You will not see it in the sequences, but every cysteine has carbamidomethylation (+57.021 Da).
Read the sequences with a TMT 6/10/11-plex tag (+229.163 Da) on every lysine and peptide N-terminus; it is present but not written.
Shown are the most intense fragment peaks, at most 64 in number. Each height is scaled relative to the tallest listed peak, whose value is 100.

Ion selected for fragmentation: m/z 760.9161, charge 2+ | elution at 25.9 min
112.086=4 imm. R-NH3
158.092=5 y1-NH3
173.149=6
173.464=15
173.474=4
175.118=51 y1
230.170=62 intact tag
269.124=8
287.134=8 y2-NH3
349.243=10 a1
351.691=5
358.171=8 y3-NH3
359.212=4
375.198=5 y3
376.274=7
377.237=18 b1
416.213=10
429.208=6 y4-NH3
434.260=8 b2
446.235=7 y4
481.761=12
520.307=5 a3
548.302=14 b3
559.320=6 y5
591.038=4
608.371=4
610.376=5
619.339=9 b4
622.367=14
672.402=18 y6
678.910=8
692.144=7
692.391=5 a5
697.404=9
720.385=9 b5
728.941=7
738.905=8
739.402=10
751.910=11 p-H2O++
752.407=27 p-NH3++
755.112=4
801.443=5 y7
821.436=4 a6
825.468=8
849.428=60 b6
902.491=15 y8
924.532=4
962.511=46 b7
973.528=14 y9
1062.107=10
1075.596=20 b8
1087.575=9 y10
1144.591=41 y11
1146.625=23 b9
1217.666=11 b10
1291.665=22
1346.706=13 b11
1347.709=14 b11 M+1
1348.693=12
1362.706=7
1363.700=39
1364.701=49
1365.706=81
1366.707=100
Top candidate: FGNATELLAAER
Chance of being right: 99%
Other possibilities: none
Mods: only the fixed ones | Chemical formula: C64[13C]4H110N17[15N]O21 | Theoretical neutral mass: 1519.8197 Da | Precursor mass error: -1.4 ppm | Share of listed intensity explained: 54% | Bond coverage: 11 of 11 | From protein: Probable endonuclease LCL3 (CTHT_0013430, G0S1F7) | Position in protein: 592-603 | Measured neutral mass: 1519.818 Da
Probable second peptide in the scan: ELVKGEEIVQSSFK/3 at m/z 760.78, with 376.274 = y1 | 610.376 = y3 | 697.404 = y4 | 825.468 = y5 | 924.532 = y6

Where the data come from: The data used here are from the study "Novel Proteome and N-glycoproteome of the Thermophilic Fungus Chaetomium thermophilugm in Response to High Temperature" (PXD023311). The sample comes from Thermochaetoides thermophila. Mycelium ground in liquid nitrogen, phenol extraction, trypsin digestion, TMT-10plex labelling, high-pH reversed-phase fractionation; HILIC glycopeptide enrichment with PNGase F deglycosylation; nanoLC-MS/MS data-dependent acquisition on Orbitrap. Conditions of this sample: strain: CGMCC 3.17990; material: mycelium; medium: CCM medium; time: 3 days growth; temperature: 30, 50 and 55 °C mixed in one TMT set; fraction: 3. Proteolysis was carried out with trypsin. The spectra come from Q Exactive Plus, and fragmentation was by HCD.